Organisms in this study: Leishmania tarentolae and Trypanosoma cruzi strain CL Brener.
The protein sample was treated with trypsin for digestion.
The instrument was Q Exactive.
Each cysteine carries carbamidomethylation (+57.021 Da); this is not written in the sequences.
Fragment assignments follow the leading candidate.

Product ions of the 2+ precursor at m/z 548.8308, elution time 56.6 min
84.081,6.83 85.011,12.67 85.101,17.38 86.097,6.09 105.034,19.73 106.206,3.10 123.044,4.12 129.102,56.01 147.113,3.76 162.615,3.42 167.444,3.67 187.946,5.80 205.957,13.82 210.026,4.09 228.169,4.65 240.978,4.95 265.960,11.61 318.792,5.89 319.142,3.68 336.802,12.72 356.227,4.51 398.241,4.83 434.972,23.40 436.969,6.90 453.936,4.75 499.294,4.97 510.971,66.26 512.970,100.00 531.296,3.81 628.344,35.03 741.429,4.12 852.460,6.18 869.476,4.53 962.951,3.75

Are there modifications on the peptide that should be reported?
The answer is no.

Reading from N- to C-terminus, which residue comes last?
Lysine (K).

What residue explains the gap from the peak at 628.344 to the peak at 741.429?
Spacing 113.085 -> leucine or isoleucine (L/I), residue mass 113.084.

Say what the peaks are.
y_1 at 147.11 | y_4 at 531.30 | y_5 at 628.34 | y_6 at 741.43 | y_7 at 869.48 | y_8²⁺ at 499.29 | b_2 at 228.17 | b_3 at 356.23 | y_1-H2O at 129.10 | y_7-NH3 at 852.46 | immonium K-NH3 at 84.08 | immonium L/I at 86.10

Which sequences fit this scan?
VKQLPPTWK
Confidence in the match: confident, 99%

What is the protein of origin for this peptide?
40S ribosomal protein S13, putative (Tc00.1047053510029.70, Q4CWD6, Trypanosoma cruzi), residues 132 to 140; number of other genes with the same peptide: 2.

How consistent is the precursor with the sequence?
Error +2.7 ppm vs. calculated m/z 548.8293.